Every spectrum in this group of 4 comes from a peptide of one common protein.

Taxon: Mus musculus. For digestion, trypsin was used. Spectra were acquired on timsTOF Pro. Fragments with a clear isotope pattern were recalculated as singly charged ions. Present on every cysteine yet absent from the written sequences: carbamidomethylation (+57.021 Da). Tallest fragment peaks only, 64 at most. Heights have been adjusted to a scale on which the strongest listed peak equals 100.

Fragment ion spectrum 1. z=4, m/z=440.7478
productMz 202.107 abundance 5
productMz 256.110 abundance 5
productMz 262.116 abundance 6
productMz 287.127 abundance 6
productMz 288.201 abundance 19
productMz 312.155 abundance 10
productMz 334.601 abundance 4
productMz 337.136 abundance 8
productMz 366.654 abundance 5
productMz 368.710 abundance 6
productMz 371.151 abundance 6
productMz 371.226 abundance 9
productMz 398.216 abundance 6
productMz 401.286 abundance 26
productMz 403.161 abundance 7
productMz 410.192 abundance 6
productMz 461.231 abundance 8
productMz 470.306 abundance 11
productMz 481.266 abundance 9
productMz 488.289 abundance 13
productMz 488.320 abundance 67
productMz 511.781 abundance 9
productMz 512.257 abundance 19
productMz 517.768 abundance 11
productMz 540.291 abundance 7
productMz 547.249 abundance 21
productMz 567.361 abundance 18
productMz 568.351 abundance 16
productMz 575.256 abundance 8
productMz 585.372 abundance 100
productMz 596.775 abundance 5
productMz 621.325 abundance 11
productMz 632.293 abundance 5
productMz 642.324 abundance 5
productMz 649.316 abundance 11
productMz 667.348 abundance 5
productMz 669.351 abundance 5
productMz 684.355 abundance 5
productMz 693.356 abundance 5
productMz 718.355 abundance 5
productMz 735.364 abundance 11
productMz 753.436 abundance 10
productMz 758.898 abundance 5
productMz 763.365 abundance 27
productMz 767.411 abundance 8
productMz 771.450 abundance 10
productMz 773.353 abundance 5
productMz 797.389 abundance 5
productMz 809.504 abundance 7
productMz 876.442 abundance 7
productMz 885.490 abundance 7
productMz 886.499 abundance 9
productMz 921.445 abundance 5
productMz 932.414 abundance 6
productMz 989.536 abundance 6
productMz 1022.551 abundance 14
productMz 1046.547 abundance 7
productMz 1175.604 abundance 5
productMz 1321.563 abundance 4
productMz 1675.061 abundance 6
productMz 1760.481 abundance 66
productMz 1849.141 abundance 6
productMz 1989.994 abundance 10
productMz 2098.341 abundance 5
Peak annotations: 288.201: y2 +LR, 401.286: y3 +L, 488.320: y4 +S, 585.372: y5 +P, 771.450: y6 +W, 885.490: y7 +N, 1022.551: y8 +H, 511.781: y8++, 767.411: y12++, 488.289: b4, 989.536: b8, 1175.604: b9 +W, 470.306: y4-H2O, 567.361: y5-H2O, 568.351: y5-NH3, 753.436: y6-H2O, 758.898: y12-NH3++, 398.216: internal FIH
Proposed sequence: LINFIHHNWPSLLR
Assignment confidence: confident, 99%

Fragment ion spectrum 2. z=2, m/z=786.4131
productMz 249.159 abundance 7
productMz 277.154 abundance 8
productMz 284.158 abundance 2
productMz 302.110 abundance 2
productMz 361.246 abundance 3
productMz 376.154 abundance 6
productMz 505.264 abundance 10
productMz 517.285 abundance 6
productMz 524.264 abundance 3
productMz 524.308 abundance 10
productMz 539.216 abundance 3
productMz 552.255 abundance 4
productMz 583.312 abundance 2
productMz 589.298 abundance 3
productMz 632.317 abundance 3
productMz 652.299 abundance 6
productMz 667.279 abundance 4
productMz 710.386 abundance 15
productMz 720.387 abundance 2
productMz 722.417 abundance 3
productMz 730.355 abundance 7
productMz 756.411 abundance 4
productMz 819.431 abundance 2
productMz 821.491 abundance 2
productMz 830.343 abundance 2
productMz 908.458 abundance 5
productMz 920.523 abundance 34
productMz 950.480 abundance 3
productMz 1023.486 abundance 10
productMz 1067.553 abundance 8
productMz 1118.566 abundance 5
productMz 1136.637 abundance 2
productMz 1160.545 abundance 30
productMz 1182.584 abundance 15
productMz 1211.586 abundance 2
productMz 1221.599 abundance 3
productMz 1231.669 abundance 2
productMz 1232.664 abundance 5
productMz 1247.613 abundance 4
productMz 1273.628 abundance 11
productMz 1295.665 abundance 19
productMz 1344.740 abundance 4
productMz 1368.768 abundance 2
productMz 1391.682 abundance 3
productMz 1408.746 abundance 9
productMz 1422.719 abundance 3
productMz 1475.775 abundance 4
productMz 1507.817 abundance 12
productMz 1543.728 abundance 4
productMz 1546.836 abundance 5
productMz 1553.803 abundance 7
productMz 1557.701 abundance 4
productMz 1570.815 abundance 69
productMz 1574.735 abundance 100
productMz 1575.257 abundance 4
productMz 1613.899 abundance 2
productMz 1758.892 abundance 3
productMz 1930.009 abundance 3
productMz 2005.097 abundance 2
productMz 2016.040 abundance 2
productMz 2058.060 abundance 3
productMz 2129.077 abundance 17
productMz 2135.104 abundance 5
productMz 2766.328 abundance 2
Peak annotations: 361.246: y3 +LTK, 524.308: y4 +Y, 710.386: y5 +W, 920.523: y7 +PL, 1067.553: y8 +M(ox), 1182.584: y9 +D, 1295.665: y10 +L, 1408.746: y11 +L, 277.154: b2 +YL, 505.264: b4 +LD, 652.299: b5 +M(ox), 1211.586: b9, 1231.669: y10-CH4SO, 249.159: a2, 376.154: internal LDM(ox)
Proposed sequence: YLLDM(ox)PLWYLTK
Assignment confidence: confident, 99%

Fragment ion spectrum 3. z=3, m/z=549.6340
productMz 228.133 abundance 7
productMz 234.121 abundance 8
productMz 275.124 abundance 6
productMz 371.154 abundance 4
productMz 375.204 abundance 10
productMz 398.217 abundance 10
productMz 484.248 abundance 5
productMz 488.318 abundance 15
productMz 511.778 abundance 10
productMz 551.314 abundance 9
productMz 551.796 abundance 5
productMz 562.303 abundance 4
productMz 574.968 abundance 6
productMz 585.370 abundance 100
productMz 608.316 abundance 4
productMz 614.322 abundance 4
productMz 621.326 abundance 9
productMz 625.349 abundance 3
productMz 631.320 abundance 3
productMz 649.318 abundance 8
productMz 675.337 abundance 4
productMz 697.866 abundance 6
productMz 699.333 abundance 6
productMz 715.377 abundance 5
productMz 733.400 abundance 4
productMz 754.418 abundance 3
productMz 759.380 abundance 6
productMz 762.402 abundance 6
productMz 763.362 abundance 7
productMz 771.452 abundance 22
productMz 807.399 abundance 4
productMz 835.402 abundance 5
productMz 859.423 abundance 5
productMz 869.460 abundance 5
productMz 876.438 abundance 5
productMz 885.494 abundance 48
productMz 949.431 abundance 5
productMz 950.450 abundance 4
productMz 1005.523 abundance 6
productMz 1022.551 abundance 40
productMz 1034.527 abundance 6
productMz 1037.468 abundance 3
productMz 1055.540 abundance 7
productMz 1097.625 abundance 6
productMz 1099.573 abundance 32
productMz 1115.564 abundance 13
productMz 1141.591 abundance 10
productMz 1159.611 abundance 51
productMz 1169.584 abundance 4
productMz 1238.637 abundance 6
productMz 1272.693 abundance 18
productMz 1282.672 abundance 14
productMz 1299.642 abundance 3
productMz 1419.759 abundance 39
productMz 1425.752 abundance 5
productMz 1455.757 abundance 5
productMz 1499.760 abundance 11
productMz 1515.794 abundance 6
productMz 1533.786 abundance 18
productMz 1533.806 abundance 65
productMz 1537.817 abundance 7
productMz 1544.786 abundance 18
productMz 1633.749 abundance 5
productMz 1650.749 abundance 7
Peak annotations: 488.318: y4, 585.370: y5 +P, 771.452: y6 +W, 885.494: y7 +N, 1022.551: y8 +H, 511.778: y8++, 1159.611: y9 +H, 1272.693: y10 +I, 1419.759: y11 +F, 1533.806: y12 +N, 228.133: b2 +IN, 375.204: b3 +F, 625.349: b5 +IH, 762.402: b6 +H, 876.438: b7 +N, 754.418: y6-NH3, 1005.523: y8-NH3, 1515.794: y12-H2O, 608.316: b5-NH3, 859.423: b7-NH3, 1455.757: b12-NH3, 275.124: internal HH, 398.217: internal FIH
Proposed sequence: INFIHHNWPSLLR
Assignment confidence: confident, 99%

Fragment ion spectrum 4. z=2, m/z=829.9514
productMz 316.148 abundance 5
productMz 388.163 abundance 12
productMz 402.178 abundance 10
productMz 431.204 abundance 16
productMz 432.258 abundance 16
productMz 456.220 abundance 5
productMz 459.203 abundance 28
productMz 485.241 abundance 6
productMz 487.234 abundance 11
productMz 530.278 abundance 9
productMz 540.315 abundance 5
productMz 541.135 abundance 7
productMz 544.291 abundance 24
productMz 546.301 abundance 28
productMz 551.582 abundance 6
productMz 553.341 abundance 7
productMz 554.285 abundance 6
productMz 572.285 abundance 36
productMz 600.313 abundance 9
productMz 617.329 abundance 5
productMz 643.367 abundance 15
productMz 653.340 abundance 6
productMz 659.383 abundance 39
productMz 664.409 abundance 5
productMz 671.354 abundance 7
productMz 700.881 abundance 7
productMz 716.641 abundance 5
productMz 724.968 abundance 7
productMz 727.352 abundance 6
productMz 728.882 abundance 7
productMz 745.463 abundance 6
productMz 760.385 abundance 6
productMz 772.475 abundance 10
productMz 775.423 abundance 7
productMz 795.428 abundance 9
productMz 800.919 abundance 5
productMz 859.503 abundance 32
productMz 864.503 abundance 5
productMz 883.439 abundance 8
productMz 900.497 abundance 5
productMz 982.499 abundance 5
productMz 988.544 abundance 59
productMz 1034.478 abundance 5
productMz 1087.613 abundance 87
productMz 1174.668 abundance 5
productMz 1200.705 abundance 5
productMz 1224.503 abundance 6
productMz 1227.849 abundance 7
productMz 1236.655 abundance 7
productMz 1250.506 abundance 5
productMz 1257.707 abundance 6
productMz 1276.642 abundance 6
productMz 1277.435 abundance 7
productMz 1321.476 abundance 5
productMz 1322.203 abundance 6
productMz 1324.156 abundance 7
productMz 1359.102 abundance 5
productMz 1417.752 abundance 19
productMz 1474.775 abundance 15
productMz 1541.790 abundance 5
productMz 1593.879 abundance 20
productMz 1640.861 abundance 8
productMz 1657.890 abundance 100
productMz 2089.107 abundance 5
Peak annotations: 432.258: y3 +WVK, 546.301: y4 +N, 659.383: y5 +L, 772.475: y6 +I, 859.503: y7 +S, 988.544: y8 +E, 1087.613: y9 +V, 1200.705: y10 +I, 1257.707: y11 +G, 1417.752: y12 +C, 1474.775: y13 +G, 402.178: b4, 459.203: b5 +G, 572.285: b6 +I, 671.354: b7 +V, 728.882: y13-H2O++, 554.285: b6-H2O, 653.340: b7-H2O, 982.499: b10-H2O, 431.204: a5, 544.291: a6, 316.148: internal VES, 388.163: internal IGCG
Proposed sequence: AIGCGIVESILNWVK
Assignment confidence: confident, 99%

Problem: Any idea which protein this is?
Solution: DNA topoisomerase 2-alpha (Top2a, Q01320).